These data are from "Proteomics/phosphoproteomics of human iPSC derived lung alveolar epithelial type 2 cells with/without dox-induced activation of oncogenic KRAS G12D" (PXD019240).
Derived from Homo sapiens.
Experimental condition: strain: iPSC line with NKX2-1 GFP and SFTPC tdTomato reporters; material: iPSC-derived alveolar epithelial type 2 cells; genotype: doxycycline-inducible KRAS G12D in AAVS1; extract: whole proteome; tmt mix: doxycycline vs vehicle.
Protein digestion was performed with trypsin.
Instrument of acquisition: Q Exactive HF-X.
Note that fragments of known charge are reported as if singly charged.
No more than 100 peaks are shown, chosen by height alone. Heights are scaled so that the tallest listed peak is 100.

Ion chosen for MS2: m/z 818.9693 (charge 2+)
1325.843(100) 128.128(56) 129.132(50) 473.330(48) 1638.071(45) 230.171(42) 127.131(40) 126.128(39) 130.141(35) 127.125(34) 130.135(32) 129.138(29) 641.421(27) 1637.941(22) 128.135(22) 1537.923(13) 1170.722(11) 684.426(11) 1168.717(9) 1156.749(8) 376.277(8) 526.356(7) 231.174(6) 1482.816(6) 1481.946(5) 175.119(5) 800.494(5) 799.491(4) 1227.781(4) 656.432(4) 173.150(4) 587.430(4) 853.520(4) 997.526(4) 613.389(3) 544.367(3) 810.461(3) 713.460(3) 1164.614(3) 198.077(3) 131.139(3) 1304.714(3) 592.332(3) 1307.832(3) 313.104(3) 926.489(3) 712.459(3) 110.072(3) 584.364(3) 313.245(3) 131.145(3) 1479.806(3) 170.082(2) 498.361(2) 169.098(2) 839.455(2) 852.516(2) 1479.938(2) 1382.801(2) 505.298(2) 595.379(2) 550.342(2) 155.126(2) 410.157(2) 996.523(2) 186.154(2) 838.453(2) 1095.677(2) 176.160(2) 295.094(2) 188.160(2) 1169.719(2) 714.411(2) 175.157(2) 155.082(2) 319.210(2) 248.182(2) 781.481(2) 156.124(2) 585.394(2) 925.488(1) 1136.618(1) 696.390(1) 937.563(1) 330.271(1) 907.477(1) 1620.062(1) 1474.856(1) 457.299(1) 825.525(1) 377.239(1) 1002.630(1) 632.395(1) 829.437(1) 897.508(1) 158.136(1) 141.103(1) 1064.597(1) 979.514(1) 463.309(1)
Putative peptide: [+229.1629]-PDPAK[+100.0160]SAPAPK[+229.1629]
Reliability: 85%
Also possible: -
PTMs: a TMT 6/10/11-plex tag on the N-terminus, succinylation on K5 and a TMT 6/10/11-plex tag on K11; Formula: C68[13C]8H123N15[15N]2O22; Monoisotopic mass: 1635.9238 Da; Intensity explained: 58%; Cleavages seen: 6 of 10; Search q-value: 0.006; Precursor neutral mass: 1635.924 Da; Order taken from the database: P1-K5
Peaks accounted for:
126.128,reporter
127.125,reporter
127.131,reporter
128.128,reporter
128.135,reporter
129.132,reporter
129.138,reporter
130.135,reporter
130.141,reporter
131.139,reporter
131.145,reporter
230.171,whole tag
231.174,whole tag M+1
376.277,y1
473.330,y2
505.298,y7-18(2+)
526.356,y3-18
544.367,y3
592.332,b4-18
641.421,y4
712.459,y5
781.481,y6-18
799.491,y6
810.461,precursor-17(2+)
838.453,b5
907.477,b6-18
925.488,b6
996.523,b7
1136.618,a9
1164.614,b9